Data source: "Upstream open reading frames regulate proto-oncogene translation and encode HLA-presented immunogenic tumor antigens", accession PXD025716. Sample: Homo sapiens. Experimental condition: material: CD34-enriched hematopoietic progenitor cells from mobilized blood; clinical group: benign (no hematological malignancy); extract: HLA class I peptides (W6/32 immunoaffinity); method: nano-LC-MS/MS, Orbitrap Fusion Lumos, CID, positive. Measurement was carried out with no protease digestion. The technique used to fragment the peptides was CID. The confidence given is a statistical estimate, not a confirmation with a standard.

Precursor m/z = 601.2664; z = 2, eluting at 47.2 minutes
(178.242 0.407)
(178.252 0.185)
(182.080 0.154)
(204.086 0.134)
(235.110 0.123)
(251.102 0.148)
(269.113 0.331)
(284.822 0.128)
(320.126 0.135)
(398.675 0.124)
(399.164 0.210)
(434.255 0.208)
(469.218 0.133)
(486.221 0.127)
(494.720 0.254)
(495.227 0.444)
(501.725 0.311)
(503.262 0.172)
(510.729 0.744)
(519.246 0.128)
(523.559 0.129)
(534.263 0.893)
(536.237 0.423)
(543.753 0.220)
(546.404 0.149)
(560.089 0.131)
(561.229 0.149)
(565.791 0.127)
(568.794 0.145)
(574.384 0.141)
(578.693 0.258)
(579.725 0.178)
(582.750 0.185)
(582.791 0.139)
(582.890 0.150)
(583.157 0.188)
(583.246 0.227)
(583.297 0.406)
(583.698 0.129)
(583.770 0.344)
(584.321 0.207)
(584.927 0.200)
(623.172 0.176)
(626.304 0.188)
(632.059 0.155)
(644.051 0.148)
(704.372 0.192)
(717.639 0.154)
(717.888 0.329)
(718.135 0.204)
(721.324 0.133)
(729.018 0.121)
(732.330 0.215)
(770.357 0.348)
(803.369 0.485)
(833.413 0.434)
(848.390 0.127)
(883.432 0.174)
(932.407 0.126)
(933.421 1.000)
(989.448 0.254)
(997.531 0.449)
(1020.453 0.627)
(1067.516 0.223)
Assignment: DPWARGSYSY (firm)
PTMs: none
Calculated monoisotopic mass: 1200.5200 Da
Share of listed intensity explained: 36%
Bond coverage: 8 of 9
Taxon: Homo sapiens
Neutral mass: 1200.518 Da
Assigned peaks: 933.421 is b8; 510.729 is b9^2; 1020.453 is b9; 803.369 is y7; 495.227 is y8^2; 770.357 is b7; 269.113 is y2; 501.725 is b9-H2O^2; 989.448 is y8; 543.753 is y9^2; 732.330 is y6; 399.164 is b3; 626.304 is b5; 182.080 is y1; 251.102 is y2-H2O; 486.221 is y8-H2O^2